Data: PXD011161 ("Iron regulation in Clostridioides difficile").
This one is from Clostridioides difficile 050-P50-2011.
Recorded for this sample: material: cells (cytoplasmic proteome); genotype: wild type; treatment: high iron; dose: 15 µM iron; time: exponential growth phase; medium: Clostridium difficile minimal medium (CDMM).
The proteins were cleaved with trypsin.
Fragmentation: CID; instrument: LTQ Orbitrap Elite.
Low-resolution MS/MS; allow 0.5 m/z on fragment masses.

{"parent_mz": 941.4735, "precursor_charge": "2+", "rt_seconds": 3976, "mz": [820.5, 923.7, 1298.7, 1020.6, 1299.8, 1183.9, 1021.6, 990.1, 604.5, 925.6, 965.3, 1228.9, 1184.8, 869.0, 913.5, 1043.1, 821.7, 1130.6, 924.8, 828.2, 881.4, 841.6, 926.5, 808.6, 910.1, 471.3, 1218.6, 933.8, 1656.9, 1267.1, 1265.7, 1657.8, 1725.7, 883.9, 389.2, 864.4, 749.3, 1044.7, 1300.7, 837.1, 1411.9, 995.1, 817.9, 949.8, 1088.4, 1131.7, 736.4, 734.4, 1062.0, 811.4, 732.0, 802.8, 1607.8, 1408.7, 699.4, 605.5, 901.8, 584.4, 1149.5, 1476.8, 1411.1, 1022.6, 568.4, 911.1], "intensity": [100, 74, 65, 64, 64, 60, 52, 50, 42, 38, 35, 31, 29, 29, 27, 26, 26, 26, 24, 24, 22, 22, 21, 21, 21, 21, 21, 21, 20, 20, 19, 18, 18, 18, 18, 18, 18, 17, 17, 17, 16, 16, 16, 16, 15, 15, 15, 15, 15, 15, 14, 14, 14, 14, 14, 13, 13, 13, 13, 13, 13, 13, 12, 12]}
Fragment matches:
389.2 y3
604.5 y5
820.5 y7
1020.6 y9
1183.9 y10
1298.7 y11
1411.9 y12
471.3 b4
584.4 b5
699.4 b6
1044.7 b9-H2O
1476.8 b13-NH3
605.5 y5 isotope
821.7 y7 isotope
1021.6 y9 isotope
1184.8 y10 isotope
1299.8 y11 isotope
Peptide call: LIDELDYSLSETNIEK
Certainty: high
Mods: none | Molecular formula: C82H132N18O32 | Theoretical neutral mass: 1880.9255 Da | Explained intensity: 39% | Order not fixed by the main ion series: L1-E4, S8-L9, S10-E11, T12-N13, I14-K16